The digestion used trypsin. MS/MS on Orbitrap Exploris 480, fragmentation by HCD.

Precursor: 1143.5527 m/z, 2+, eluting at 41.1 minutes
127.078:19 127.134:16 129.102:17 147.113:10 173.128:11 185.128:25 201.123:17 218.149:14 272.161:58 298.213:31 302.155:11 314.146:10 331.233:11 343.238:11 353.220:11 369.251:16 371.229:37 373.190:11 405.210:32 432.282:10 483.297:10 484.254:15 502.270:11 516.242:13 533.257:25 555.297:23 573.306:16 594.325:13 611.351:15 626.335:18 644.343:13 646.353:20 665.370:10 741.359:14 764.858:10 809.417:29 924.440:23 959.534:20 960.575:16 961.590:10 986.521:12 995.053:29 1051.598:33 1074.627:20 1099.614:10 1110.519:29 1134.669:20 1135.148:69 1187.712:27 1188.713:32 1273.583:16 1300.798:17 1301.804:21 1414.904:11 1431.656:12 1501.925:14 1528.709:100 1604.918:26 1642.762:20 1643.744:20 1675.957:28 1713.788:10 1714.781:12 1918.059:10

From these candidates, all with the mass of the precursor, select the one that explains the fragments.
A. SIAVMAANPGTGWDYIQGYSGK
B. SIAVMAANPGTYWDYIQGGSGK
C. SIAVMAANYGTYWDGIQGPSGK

It is B, SIAVMAANPGTYWDYIQGGSGK.

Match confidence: 0.99
Peak identities: y14 at 1528.71; b3 at 272.16; b4 at 371.23; y5 at 405.21; y8 at 809.42; y10 at 1110.52; b6-H2O at 555.30; y9 at 924.44; y7 at 646.35; y15 at 1642.76; b7-H2O at 626.34; b2 at 201.12; y1-H2O at 129.10; b6 at 573.31; y11 at 1273.58; b5-H2O at 484.25; b8-NH3 at 741.36; y6-NH3 at 516.24; b7 at 644.34; y13 at 1431.66; y16 13C at 1714.78; a2 at 173.13; internal AVMA at 373.19; internal AVM at 302.16; b5 at 502.27; b4-H2O at 353.22; y14²⁺ at 764.86; y1 at 147.11; y16 at 1713.79
Further peaks fit a co-eluting peptide: ALLANQACSLILNGRITTTLAK, charge 2, m/z 1143.16; its peaks: b2 at 185.13; y2 at 218.15; b3 at 298.21; y3 at 331.23; b4 at 369.25; y4 at 432.28; b6 at 611.35; y10 at 1074.63; y11 at 1187.71; y12 at 1300.80